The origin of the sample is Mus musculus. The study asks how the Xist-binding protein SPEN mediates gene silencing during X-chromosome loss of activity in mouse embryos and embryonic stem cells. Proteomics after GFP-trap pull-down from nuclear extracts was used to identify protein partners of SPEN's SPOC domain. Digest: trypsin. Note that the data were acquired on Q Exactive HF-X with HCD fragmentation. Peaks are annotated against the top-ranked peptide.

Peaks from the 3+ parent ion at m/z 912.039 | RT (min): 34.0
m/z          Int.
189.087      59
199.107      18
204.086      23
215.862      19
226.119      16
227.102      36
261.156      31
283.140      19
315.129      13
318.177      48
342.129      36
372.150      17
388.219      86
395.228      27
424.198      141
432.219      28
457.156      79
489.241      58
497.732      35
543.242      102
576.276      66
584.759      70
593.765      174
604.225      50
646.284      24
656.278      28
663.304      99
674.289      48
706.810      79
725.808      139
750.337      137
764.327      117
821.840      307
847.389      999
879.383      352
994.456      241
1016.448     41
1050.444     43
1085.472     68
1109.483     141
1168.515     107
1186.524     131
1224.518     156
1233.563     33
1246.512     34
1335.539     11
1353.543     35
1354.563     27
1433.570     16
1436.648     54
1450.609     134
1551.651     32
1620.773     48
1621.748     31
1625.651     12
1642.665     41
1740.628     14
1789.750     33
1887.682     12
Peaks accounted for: y2 +NK = 261.156, y3 +G = 318.177, y4 +N = 432.219, y5 +G = 489.241, y6 +S = 576.276, y7 +S = 663.304, y8 +S = 750.337, y9 +P = 847.389, y9 2+ = 424.198, y10 +F = 994.456, y10 2+ = 497.732, y11 +D = 1109.483, y12 +D = 1224.518, y13 +E = 1353.543, y14 +P = 1450.609, y14 2+ = 725.808, y15 +T = 1551.651, b2 +TS = 189.087, b7 = 674.289, b10 +REG = 1016.448, y7-NH3 = 646.284, y13-H2O = 1335.539, y14-NH3 = 1433.570, y20-H3PO4 2+ = 1050.444, b4-H2O = 315.129, b5-H2O = 372.150, b7-H2O = 656.278, b11-H3PO4 = 1085.472, b11-H3PO4 2+ = 543.242, b12-H3PO4 = 1186.524, b12-H3PO4 2+ = 593.765, b14-H3PO4 2+ = 706.810, b15-H3PO4 2+ = 764.327, b16-H3PO4 = 1642.665, b16-H3PO4 2+ = 821.840, b17-H3PO4 = 1789.750, parent-H3PO4 3+ = 879.383, internal-TP = 199.107, internal-PE = 227.102, internal-PED = 342.129, internal-PEDD = 457.156, internal-PEDDF = 604.225
Leading candidate: TSGSGFHREGS[+79.9663]TPEDDFPSSSGNGNK
How sure: more likely than not, 70%
Measured neutral mass: 2733.095 Da